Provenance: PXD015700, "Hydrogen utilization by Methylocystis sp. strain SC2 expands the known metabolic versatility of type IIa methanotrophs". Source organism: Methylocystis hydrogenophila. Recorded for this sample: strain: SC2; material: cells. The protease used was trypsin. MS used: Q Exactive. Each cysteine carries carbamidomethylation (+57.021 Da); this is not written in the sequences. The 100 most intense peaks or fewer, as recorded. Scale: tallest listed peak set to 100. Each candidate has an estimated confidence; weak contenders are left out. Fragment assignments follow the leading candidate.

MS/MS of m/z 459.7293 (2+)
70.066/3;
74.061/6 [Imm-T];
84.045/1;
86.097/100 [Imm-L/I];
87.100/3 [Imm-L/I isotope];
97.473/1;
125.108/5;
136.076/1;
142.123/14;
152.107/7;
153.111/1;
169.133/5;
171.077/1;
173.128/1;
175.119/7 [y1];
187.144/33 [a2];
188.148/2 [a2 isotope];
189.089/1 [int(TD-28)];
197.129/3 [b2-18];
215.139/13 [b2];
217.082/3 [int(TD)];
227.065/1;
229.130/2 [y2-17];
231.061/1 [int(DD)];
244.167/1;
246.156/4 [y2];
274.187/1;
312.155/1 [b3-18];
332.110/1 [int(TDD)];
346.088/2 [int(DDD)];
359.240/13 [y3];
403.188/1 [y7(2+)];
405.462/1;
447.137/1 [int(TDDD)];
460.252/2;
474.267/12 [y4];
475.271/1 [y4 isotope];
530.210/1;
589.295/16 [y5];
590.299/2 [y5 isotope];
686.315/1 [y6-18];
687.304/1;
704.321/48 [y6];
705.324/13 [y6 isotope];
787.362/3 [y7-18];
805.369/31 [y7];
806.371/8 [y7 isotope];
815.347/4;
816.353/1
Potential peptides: {"LTDDDLAR": "high"}
Mass error: -1.5 ppm
Cleavages seen: 7 of 7
Measured neutral mass: 917.444 Da
Termini: one end was not made by the enzyme
Stretches of unproven order: none